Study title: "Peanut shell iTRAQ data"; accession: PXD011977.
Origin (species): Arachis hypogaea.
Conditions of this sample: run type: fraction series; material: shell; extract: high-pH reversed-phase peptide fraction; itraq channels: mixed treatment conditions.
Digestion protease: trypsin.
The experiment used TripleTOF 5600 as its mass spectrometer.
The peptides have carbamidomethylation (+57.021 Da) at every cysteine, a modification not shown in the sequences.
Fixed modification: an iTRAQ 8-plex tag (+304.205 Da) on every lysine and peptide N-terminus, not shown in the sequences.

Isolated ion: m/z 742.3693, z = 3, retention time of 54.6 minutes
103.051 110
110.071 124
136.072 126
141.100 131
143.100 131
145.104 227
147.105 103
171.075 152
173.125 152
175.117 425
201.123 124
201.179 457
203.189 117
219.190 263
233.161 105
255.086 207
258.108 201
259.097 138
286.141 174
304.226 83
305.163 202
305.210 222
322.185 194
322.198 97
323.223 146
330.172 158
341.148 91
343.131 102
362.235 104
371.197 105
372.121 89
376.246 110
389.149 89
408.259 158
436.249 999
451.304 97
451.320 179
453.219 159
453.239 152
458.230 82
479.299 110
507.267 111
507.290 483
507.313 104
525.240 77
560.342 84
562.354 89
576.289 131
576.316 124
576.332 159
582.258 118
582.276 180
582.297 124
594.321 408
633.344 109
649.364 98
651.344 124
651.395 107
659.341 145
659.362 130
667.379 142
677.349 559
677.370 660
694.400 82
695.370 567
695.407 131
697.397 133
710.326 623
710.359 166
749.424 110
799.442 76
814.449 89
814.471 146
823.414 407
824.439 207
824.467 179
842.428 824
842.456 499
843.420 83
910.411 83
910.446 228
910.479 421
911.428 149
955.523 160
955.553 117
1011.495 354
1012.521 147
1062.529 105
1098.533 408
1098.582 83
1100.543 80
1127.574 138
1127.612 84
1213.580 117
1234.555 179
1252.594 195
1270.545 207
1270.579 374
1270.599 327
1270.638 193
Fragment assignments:
mz,ion
175.117,y1
322.185,y2
453.219,y3
582.276,y4
710.326,y5
823.414,y6
910.446,y7
1011.495,y8
1098.533,y9
1270.579,y11
436.249,b1
507.290,b2
594.321,b3
695.370,b4
842.428,b5
955.523,b6
1127.574,b8
305.163,y2-NH3
576.316,b3-H2O
677.349,b4-H2O
824.439,b5-H2O
408.259,a1
479.299,a2
667.379,a4
814.449,a5
201.123,internal SI
258.108,internal QE
286.141,internal IGN[Deamidated]
389.149,internal QEM
305.210,intact tag
Hits:
  MASTFIGN[Deamidated]STSIQEMFR (prob. 0.95)
Modified residues: deamidation on N8 | Calculated monoisotopic mass: 2224.0811 Da | Cleavages seen: 15 of 16 | Measured neutral mass: 2224.086 Da